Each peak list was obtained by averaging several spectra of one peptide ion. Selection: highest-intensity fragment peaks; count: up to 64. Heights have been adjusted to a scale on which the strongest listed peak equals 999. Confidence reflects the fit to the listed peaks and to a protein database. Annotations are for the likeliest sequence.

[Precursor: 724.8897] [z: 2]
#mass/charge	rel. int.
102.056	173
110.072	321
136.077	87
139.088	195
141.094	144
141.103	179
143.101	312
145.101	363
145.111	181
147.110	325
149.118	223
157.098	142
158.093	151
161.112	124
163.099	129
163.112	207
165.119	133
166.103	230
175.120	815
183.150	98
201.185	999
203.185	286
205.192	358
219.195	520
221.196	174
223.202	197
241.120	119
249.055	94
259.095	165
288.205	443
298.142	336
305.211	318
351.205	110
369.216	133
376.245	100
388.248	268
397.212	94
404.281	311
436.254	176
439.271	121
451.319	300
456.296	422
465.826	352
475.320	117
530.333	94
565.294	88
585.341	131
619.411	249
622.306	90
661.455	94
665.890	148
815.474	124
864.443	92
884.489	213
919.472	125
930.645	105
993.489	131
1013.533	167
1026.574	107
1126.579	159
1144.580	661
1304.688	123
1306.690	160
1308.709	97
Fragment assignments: {"175.120": "y1 +R", "456.296": "y4 +PLA", "585.341": "y5 +E", "884.489": "y8 +GIE", "1013.533": "y9 +E", "436.254": "b1 +(itraq8)-M", "565.294": "b2 +E", "864.443": "b5 +GIE", "993.489": "b6 +E", "158.093": "y1-NH3", "439.271": "y4-NH3", "102.056": "Imm-E", "305.211": "cleaved tag"}
Candidates, best first:
* (itraq8)-MEGIEEPLAR, probability 99%
Modified residues: an iTRAQ 8-plex tag on the N-terminus; Formula: C55[13C]7H105N16[15N]O20S; Protein: Acyl-coenzyme A dehydrogenase (fadE, Q47146); Order taken from the database: G3-E5, P7-A9

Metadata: Taxonomy: Escherichia coli. Tandem mass spectra were obtained by HCD.